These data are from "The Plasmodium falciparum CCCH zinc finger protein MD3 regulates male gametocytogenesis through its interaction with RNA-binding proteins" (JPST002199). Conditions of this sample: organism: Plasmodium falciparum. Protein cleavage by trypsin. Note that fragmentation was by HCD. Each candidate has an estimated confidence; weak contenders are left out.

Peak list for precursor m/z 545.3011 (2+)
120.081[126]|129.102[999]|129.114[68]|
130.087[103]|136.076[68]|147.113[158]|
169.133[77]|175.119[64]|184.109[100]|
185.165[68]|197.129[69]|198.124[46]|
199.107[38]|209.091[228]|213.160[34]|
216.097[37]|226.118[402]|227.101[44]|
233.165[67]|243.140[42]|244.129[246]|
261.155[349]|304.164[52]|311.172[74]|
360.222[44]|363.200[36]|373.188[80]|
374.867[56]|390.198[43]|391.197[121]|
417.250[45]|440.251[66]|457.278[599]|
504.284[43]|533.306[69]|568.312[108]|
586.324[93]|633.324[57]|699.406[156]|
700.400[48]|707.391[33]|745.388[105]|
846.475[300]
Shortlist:
1) DKFLEPVNK [0.99]
Modified residues: none | Bond coverage: 7 of 8 | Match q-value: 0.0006 | Order taken from the database: D1-K2
Labelled peaks: 120.081 is F immonium, 129.102 is y1-H2O, 130.087 is y1-NH3, 147.113 is y1, 169.133 is int PV-CO, 197.129 is int PV, 226.118 is b2-H2O, 227.101 is b2-NH3, 244.129 is b2, 261.155 is y2, 311.172 is int PVN, 360.222 is y3, 363.200 is a3, 373.188 is b3-H2O, 391.197 is b3, 440.251 is y4-NH3, 457.278 is y4, 504.284 is b4, 568.312 is y5-H2O, 586.324 is y5, 633.324 is b5, 699.406 is y6, 846.475 is y7